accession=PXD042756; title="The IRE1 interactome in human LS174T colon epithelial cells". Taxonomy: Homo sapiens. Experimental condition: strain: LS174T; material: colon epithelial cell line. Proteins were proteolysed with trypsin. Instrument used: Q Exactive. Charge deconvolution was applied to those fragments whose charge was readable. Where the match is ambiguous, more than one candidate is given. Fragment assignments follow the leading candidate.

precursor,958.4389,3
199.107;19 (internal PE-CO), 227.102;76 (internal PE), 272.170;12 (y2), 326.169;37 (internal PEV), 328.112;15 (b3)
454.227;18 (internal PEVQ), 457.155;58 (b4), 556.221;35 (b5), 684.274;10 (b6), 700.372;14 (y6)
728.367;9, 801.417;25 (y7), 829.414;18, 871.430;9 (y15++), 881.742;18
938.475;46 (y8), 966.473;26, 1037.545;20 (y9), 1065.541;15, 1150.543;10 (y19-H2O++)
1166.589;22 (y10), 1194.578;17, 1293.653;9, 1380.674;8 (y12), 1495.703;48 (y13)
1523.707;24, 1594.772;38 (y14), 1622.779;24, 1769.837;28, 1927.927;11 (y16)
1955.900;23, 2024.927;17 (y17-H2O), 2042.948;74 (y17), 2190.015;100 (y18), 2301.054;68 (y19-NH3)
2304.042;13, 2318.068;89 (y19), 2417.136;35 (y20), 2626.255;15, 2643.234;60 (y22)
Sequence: DDPEVQFS(fo)WFVDDVEVHTAQTQPR, fair
Precursor neutral mass: 2872.295 Da